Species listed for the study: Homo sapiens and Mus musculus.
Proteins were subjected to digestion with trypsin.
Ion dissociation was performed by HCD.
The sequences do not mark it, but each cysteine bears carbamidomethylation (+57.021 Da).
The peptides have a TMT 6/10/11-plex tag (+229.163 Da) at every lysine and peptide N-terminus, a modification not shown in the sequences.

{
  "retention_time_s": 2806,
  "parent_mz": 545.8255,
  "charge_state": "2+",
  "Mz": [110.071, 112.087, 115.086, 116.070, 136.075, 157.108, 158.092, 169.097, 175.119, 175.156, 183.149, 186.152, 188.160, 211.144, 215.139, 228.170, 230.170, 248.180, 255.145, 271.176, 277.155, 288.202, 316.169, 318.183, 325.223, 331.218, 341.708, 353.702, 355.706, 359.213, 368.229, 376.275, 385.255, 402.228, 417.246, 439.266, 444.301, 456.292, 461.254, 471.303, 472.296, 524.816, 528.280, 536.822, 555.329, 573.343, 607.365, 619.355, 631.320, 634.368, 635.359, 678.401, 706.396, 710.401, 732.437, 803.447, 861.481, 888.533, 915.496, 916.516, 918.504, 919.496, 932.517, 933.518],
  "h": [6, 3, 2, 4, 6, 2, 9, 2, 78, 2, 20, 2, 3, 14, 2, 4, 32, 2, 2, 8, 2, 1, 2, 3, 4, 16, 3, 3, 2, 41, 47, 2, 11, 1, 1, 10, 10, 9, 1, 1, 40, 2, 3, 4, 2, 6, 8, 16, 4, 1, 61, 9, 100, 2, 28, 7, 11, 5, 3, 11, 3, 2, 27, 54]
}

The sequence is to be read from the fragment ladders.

For precursor m/z 545.8255 and charge 2+: neutral mass 1089.636 Da.

Stepping through the y ions from the C-terminus, beginning from water plus a proton (19.018):
y1 175.119: +156.101 = R
y2 288.202: +113.083 = L/I
y3 385.255: +97.053 = P
y4 456.292: +71.037 = A
y5 619.355: +163.063 = Y
y6 732.437: +113.082 = L/I
From the last y ion up to MH+: 358.21 = E with the terminal +229.16

The b series goes from the N-terminus, and its starting value is a proton (1.007):
b1 359.213: +358.206 = E with the terminal +229.16
b2 472.296: +113.083 = L/I
b3 635.359: +163.063 = Y
b4 706.396: +71.037 = A
b5 803.447: +97.051 = P
The whole peptide (MH+ - H2O) lies 269.19 above the last b ion, matching a gap that fits L/I + R (order open)

The matching sequence is EIYAPIR, which has a calculated mass of 1089.639 Da. The masses do not tell L from I, so that choice is not read from the ladders.

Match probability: 99%
Ion assignments:
| m/z | ion |
|---|---|
| 112.09 | immonium R-NH3 |
| 136.08 | immonium Y |
| 157.11 | y1-H2O |
| 158.09 | y1-NH3 |
| 169.10 | internal AP |
| 175.12 | y1 |
| 183.15 | internal PI-CO |
| 211.14 | internal PI |
| 230.17 | cleaved tag |
| 271.18 | y2-NH3 |
| 277.16 | internal IY |
| 288.20 | y2 |
| 331.22 | a1 |
| 359.21 | b1 |
| 368.23 | y3-NH3 |
| 385.26 | y3 |
| 439.27 | y4-NH3 |
| 444.30 | a2 |
| 456.29 | y4 |
| 472.30 | b2 |
| 536.82 | p-H2O 2+ |
| 607.37 | a3 |
| 619.36 | y5 |
| 635.36 | b3 |
| 678.40 | a4 |
| 706.40 | b4 |
| 732.44 | y6 |
| 803.45 | b5 |